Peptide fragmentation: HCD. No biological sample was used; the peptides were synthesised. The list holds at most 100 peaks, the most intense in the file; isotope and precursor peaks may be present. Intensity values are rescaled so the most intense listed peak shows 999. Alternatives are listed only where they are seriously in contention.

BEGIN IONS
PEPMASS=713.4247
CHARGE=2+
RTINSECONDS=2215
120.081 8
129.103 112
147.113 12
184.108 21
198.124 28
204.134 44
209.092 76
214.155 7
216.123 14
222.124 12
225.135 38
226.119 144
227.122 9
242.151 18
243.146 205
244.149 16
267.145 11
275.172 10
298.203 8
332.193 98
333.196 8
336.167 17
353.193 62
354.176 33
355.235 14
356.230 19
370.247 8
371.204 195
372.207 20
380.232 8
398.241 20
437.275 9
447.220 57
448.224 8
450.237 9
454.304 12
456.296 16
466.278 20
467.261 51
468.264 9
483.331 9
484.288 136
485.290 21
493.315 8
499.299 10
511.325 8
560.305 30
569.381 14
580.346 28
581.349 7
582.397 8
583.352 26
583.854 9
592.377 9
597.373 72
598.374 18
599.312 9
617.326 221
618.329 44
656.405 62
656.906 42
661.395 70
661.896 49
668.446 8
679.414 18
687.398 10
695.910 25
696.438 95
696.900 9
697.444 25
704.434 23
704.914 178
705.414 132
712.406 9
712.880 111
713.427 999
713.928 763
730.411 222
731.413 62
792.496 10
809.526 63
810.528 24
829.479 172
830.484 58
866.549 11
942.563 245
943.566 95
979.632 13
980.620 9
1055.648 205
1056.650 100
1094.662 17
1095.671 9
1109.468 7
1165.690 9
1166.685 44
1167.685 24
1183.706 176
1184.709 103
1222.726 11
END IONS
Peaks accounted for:
m/z 147.113: y1
m/z 204.134: y2
m/z 275.172: y3
m/z 332.193: y4
m/z 447.220: y5
m/z 560.305: y6
m/z 617.326: y7
m/z 730.411: y8
m/z 829.479: y9
m/z 942.563: y10
m/z 1055.648: y11
m/z 1183.706: y12
m/z 656.405: y13++
m/z 243.146: b2
m/z 371.204: b3
m/z 484.288: b4
m/z 597.373: b5
m/z 696.438: b6
m/z 809.526: b7
m/z 866.549: b8
m/z 979.632: b9
m/z 1094.662: b10
m/z 1222.726: b12
m/z 129.103: y1-H2O
m/z 599.312: y7-H2O
m/z 1165.690: y12-H2O
m/z 1166.685: y12-NH3
m/z 583.352: y12-H2O++
m/z 225.135: b2-H2O
m/z 226.119: b2-NH3
m/z 353.193: b3-H2O
m/z 354.176: b3-NH3
m/z 466.278: b4-H2O
m/z 467.261: b4-NH3
m/z 580.346: b5-NH3
m/z 679.414: b6-NH3
m/z 792.496: b7-NH3
m/z 456.296: a4
m/z 569.381: a5
m/z 668.446: a6
m/z 704.914: p-NH3++
m/z 713.427: p++
m/z 214.155: internal QI-CO
m/z 242.151: internal QI
m/z 355.235: internal QIL
m/z 370.247: internal KQI
m/z 454.304: internal QILV
m/z 483.331: internal KQIL
m/z 227.122: b2-NH3 13C
m/z 244.149: b2 13C
m/z 333.196: y4 13C
m/z 372.207: b3 13C
m/z 448.224: y5 13C
m/z 468.264: b4-NH3 13C
m/z 485.290: b4 13C
m/z 581.349: b5-NH3 13C
m/z 583.854: y12-H2O++ 13C
m/z 598.374: b5 13C
m/z 618.329: y7 13C
m/z 656.906: y13++ 13C
m/z 697.444: b6 13C
m/z 705.414: p-NH3++ 13C
m/z 713.928: p++ 13C
m/z 731.413: y8 13C
m/z 810.528: b7 13C
m/z 830.484: y9 13C
m/z 943.566: y10 13C
m/z 1056.650: y11 13C
m/z 1095.671: b10 13C
m/z 1167.685: y12-NH3 13C
m/z 1184.709: y12 13C
Putative peptide: NKQILVLGLDGAGK (high)
Chemical formula: C63H112N18O19; Precursor mass error: -0.2 ppm; Matched intensity: 90%; Order not fixed by the main ion series: none